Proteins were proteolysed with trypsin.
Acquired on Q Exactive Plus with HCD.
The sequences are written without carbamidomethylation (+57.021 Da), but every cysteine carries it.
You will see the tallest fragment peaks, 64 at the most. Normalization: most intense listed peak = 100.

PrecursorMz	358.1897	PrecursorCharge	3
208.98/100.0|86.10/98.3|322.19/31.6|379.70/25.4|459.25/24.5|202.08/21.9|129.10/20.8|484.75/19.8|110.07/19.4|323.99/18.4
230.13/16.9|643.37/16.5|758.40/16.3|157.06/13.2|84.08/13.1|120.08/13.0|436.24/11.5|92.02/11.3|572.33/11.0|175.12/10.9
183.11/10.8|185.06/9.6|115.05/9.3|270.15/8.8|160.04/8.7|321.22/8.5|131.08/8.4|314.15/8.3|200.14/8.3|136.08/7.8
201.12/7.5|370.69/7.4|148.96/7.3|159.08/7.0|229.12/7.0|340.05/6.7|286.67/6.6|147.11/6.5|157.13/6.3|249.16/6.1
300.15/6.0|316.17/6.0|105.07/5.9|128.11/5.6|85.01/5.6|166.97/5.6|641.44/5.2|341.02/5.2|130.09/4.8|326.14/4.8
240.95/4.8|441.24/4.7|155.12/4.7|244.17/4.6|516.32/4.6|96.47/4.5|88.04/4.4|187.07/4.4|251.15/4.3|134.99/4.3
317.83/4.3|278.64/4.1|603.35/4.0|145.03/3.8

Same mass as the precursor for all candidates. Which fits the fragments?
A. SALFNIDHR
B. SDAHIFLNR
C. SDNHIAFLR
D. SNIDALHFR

Option D.

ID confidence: 0.99
Marked peaks: 86.10 [imm. L/I], 88.04 [imm. D], 110.07 [imm. H], 120.08 [imm. F], 159.08 [int. DA-CO], 175.12 [y_1], 185.06 [b_2-NH3], 187.07 [int. DA], 201.12 [int. ID-CO], 202.08 [b_2], 229.12 [int. ID], 230.13 [y_3++], 286.67 [y_4++], 300.15 [int. IDA], 322.19 [y_2], 370.69 [y_6-H2O++], 379.70 [y_6++], 436.24 [y_7++], 441.24 [y_3-H2O], 459.25 [y_3], 484.75 [y_8-NH3++], 572.33 [y_4], 643.37 [y_5], 758.40 [y_6]